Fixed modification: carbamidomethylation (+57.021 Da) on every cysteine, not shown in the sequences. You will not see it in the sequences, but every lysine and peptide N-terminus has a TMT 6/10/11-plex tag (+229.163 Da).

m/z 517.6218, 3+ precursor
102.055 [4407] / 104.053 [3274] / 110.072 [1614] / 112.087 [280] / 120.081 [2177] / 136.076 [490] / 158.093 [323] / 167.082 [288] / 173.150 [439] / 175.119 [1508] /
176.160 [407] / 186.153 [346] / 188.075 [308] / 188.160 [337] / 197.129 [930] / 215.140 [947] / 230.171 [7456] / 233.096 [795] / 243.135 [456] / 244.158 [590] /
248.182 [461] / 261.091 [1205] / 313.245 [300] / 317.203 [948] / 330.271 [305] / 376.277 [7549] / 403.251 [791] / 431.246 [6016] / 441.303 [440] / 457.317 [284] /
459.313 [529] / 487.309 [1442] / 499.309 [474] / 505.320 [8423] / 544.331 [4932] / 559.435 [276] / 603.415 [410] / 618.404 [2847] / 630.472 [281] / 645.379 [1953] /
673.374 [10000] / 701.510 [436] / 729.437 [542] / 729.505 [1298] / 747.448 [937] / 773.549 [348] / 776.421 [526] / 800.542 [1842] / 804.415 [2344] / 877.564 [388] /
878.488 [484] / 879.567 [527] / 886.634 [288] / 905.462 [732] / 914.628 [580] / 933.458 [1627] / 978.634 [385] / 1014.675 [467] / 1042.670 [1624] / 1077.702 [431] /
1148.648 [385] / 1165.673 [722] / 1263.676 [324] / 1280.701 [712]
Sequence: SNLEMEIEK
How sure: 0.99
Mods: only the fixed ones | Chemical formula: C61[13C]8H117N13[15N]2O22S | Mass error: +0.5 ppm | Explained intensity: 75% | Backbone bonds with an ion: 8 of 8 | From protein: CD2-associated protein (CD2AP, Q9Y5K6) | Position in protein: 623-631
Identified fragments:
ion	m/z
b4	673.374
y2	505.320
y1	376.277
cleaved tag	230.171
b2	431.246
b3	544.331
Imm-E	102.055
Imm-M	104.053
y3	618.404
b5	804.415
a4	645.379
b6	933.458
y2-H2O	487.309
internal-EM	261.091
b1	317.203
internal-LE-CO	215.140
y4	747.448
internal-EM-CO	233.096
a2	403.251
a6	905.462
y2-H2O(2+)	244.158
y4-H2O	729.437
a5	776.421
y5	878.488
internal-LE	243.135

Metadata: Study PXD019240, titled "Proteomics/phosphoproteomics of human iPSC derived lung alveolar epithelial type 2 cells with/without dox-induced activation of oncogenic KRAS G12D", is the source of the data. The sample under study is from Homo sapiens. Recorded for this sample: strain: iPSC line with NKX2-1 GFP and SFTPC tdTomato reporters; material: iPSC-derived alveolar epithelial type 2 cells; genotype: doxycycline-inducible KRAS G12D in AAVS1; extract: whole proteome; tmt mix: doxycycline vs vehicle. The digest was prepared with trypsin. The experiment used Q Exactive HF-X as its mass spectrometer. Where isotope peaks gave a fragment's charge, it was converted to its singly charged m/z.